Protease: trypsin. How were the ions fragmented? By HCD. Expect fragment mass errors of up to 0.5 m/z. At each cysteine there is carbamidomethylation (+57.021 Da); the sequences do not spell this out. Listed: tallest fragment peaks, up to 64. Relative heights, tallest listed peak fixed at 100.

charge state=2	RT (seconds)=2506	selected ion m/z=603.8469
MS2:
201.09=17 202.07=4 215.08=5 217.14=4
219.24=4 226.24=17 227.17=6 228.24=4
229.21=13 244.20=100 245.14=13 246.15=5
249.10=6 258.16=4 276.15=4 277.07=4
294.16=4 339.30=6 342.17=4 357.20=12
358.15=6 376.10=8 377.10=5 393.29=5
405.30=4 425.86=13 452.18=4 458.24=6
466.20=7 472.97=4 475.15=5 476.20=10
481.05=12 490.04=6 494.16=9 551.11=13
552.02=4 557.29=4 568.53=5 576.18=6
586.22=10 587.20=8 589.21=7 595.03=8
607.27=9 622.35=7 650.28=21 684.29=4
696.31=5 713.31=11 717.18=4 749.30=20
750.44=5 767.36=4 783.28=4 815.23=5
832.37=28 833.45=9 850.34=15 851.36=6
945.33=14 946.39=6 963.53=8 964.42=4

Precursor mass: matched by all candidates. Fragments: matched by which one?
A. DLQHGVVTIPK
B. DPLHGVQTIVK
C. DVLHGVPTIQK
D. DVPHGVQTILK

Select A (DLQHGVVTIPK). Matched ions (b and y): 15 for A, 2 for B, 3 for C and 1 for D.

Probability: 0.99
Identified fragments: 244.20 -> y2, 458.24 -> y4, 557.29 -> y5, 713.31 -> y7, 229.21 -> b2, 494.16 -> b4, 551.11 -> b5, 650.28 -> b6, 749.30 -> b7, 963.53 -> b9, 226.24 -> y2-18, 696.31 -> y7-17, 476.20 -> b4-18, 945.33 -> b9-18, 201.09 -> a2, 466.20 -> a4, 357.20 -> y3 or b3, 425.86 -> y8(2+) or b8(2+), 832.37 -> b8-18 or y8-18, 850.34 -> b8 or y8, 552.02 -> b5+i, 750.44 -> b7+i, 964.42 -> b9+i